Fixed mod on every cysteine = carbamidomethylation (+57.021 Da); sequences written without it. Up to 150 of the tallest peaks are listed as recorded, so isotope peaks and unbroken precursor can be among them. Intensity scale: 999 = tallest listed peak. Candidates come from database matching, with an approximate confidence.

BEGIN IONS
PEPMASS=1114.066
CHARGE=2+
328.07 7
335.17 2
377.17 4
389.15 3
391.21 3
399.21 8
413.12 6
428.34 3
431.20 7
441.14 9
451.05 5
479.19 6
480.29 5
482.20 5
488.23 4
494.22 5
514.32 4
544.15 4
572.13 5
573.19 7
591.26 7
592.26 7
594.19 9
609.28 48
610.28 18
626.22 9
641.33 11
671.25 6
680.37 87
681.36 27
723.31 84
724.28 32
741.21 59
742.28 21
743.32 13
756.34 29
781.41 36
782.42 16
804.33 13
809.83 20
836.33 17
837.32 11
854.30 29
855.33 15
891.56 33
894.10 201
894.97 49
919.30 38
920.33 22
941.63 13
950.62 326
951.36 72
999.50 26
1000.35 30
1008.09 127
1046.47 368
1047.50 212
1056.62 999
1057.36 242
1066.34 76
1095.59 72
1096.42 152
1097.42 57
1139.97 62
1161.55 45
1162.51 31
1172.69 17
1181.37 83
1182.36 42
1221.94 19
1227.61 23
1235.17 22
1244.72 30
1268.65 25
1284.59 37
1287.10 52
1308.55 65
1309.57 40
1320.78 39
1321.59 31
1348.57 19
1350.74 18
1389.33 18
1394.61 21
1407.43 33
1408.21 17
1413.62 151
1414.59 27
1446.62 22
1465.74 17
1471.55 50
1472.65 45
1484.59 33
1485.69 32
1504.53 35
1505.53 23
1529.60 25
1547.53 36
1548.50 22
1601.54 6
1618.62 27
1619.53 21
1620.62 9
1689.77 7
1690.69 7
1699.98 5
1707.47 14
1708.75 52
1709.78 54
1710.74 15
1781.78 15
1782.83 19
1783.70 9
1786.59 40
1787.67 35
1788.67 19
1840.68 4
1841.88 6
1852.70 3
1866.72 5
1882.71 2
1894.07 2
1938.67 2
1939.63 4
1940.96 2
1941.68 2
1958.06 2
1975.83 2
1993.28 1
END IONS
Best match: DPDLPAFYFDPLINPISHR (very high)
Elemental formula: C105H151N25O29
Calculated monoisotopic mass: 2226.1110 Da
Share of listed intensity explained: 54%
Backbone bonds with an ion: 10 of 18
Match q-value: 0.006
Protein match: Pre-mRNA-processing-splicing factor 8 (PRPF8, Q6P2Q9)
Protein positions: 344-362
Species: Homo sapiens
Observed mass: 2226.117 Da
Termini: one end was not made by the enzyme
Ion assignments: y6 723.31; y6 M+1 724.28; b7 756.34; y13²⁺ 809.83; y15²⁺ 894.10; b8 919.30; b8 M+1 920.33; y16²⁺ 950.62; y17²⁺ 1008.09; y9 1046.47; y9 M+1 1047.50; y18²⁺ 1056.62; b9 1066.34; y10 1161.55; y10 M+1 1162.51; b10 1181.37; b10 M+1 1182.36; y11 1308.55; y11 M+1 1309.57; y12 1471.55; y12 M+1 1472.65; b13 1504.53; b13 M+1 1505.53

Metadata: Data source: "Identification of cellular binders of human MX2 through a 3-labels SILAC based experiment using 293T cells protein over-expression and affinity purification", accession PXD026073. The origin of the sample is Homo sapiens. Recorded for this sample: strain: 293T; material: cell lysate; extract: streptavidin affinity purification. The protease used was trypsin. Data acquired on LTQ Orbitrap Velos. Fragment masses are of low resolution, good to about 0.5 m/z.